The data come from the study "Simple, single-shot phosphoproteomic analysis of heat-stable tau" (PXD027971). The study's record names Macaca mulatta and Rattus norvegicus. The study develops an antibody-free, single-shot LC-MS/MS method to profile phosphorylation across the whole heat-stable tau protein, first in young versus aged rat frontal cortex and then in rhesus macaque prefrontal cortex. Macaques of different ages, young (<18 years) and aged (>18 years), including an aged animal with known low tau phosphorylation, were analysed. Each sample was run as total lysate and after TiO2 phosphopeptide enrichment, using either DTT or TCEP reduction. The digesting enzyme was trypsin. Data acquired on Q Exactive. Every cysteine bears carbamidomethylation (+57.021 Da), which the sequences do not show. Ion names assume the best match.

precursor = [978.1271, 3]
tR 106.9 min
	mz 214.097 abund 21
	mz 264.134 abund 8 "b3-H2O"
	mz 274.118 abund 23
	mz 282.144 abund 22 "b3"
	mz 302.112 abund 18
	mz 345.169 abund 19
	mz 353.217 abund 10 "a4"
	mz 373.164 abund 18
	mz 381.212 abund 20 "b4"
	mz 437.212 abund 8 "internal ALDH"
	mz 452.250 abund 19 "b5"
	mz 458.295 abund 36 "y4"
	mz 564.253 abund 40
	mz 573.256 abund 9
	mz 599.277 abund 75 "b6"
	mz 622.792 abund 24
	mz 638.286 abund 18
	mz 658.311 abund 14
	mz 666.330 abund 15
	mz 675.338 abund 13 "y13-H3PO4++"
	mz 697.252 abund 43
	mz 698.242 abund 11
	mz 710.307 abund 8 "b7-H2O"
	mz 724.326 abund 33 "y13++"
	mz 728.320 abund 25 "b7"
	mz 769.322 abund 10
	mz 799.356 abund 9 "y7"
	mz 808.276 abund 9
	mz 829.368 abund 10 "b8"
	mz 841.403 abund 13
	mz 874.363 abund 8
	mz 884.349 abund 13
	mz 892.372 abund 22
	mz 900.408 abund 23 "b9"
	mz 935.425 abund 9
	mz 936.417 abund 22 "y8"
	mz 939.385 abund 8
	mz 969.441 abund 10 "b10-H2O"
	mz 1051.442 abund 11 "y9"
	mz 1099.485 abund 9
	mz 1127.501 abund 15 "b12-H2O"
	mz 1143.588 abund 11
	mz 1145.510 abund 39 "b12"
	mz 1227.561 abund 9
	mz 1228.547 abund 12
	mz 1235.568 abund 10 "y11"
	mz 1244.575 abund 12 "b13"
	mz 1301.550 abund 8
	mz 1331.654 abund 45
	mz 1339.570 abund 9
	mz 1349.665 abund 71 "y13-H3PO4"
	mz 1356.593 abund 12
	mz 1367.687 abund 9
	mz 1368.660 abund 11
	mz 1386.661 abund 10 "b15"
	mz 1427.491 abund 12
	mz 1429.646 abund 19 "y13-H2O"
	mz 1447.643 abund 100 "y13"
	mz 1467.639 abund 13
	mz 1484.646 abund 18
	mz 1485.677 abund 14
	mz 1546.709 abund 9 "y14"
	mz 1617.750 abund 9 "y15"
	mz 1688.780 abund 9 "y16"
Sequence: SPPVAM[+15.9949]ETASTGVAAVPDALDHSSS[+79.9663]PTLK
Match confidence: 0.65
Alternatives: SPPVAM[+15.9949]ETASTGVAAVPDALDHSS[+79.9663]SPTLK, 0.15; SPPVAM[+15.9949]ETASTGVAAVPDALDHS[+79.9663]SSPTLK, 0.10; PSPVAM[+15.9949]ETASTGVAAVPDALDHS[+79.9663]SSPTLK, 0.05
Organism: Rattus norvegicus | Neutral mass: 2931.359 Da